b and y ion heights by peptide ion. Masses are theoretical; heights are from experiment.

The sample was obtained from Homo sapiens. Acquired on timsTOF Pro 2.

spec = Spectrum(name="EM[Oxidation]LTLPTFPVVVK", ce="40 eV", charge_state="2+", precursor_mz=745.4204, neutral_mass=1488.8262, mz_array=np.array([949.470, 802.401, 491.217, 688.439, 390.169, 1100.671, 541.371, 886.540, 999.624, 1213.755, 789.487, 604.301]), intensity_array=np.array([100.0, 52.8, 50.9, 50.9, 47.2, 47.2, 45.4, 44.4, 38.0, 38.0, 25.0, 20.4]), assignment=["b8", "b7", "b4", "y6", "b3", "y10", "y5", "y8", "y9", "y11", "y7", "b5"])

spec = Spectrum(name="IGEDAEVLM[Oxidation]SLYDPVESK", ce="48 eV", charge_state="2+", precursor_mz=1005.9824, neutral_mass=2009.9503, mz_array=np.array([559.309, 674.336, 1037.515, 1396.703, 1061.482, 837.399]), intensity_array=np.array([100.0, 75.9, 40.9, 40.1, 29.2, 17.5]), assignment=["y5", "y6", "y9", "y12", "b10", "y7"])

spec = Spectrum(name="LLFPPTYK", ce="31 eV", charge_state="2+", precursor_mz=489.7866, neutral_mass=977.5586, mz_array=np.array([605.329, 508.277, 310.176, 227.175, 471.297, 752.398, 865.482]), intensity_array=np.array([100.0, 74.2, 51.5, 47.7, 47.0, 29.5, 13.6]), assignment=["y5", "y4", "y2", "b2", "b4", "y6", "y7"])

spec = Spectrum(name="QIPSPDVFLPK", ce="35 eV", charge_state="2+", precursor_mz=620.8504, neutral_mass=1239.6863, mz_array=np.array([999.551, 815.466, 504.318, 718.413, 244.166, 603.386, 884.451, 902.498]), intensity_array=np.array([100.0, 75.8, 58.4, 57.1, 49.1, 49.1, 30.4, 6.2]), assignment=["y9", "y7", "y4", "y6", "y2", "y5", "b8", "y8"])

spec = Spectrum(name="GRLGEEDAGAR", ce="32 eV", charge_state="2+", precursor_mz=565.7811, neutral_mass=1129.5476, mz_array=np.array([804.348, 513.278, 374.215, 917.432, 618.284, 757.348, 956.443, 828.385]), intensity_array=np.array([100.0, 74.2, 73.1, 49.5, 48.4, 48.4, 25.8, 22.6]), assignment=["y8", "b5", "y4", "y9", "y6", "b7", "b10", "b8"])

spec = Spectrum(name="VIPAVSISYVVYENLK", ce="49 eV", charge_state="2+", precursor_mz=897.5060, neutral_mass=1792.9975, mz_array=np.array([666.346, 1027.546, 765.414, 1314.694, 1420.772]), intensity_array=np.array([100.0, 80.3, 73.8, 14.8, 14.8]), assignment=["y5", "y8", "y6", "y11", "b13"])

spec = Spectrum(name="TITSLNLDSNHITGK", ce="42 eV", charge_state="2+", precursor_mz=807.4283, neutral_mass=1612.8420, mz_array=np.array([418.266, 743.430, 871.427, 984.511, 1309.675, 669.368, 1298.670, 756.400, 1211.638, 1098.554]), intensity_array=np.array([100.0, 91.2, 78.1, 71.9, 62.3, 42.1, 37.7, 29.8, 25.4, 16.7]), assignment=["y4", "b7", "y8", "y9", "b12", "y6", "y12", "y7", "y11", "y10"])

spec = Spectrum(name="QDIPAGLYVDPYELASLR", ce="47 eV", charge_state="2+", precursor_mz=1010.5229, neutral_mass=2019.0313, mz_array=np.array([375.235, 244.093, 446.272, 1663.869, 357.177, 1325.674, 1162.610]), intensity_array=np.array([100.0, 80.7, 71.0, 40.4, 33.3, 19.3, 15.8]), assignment=["y3", "b2", "y4", "y15", "b3", "y11", "y10"])

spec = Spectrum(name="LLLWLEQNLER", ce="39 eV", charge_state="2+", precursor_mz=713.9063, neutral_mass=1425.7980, mz_array=np.array([526.339, 901.474, 304.162, 1087.553, 788.390, 417.246, 659.347, 768.465, 639.423, 1313.721, 531.289, 340.259, 1200.637]), intensity_array=np.array([100.0, 93.3, 90.9, 70.3, 59.4, 54.5, 54.0, 44.8, 35.2, 34.5, 32.7, 32.1, 30.9]), assignment=["b4", "y7", "y2", "y8", "y6", "y3", "y5", "b6", "b5", "y10", "y4", "b3", "y9"])

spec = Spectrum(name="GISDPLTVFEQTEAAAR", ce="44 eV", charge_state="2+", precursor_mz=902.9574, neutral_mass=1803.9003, mz_array=np.array([1022.490, 373.172, 684.356, 783.425, 930.493, 618.321, 317.193, 1335.690, 388.230, 1417.685, 1121.559, 746.379, 875.422, 470.225, 1547.770, 1059.536, 1222.606, 517.273, 583.309, 1630.796, 1432.743]), intensity_array=np.array([100.0, 95.7, 74.1, 71.5, 65.5, 59.5, 58.6, 58.6, 50.0, 50.0, 45.7, 43.1, 43.1, 41.4, 37.1, 36.2, 36.2, 31.0, 22.4, 19.8, 8.6]), assignment=["y9", "b4", "b7", "b8", "b9", "y6", "y3", "y12", "y4", "b13", "y10", "y7", "y8", "b5", "y14", "b10", "y11", "y5", "b6", "b16", "y13"])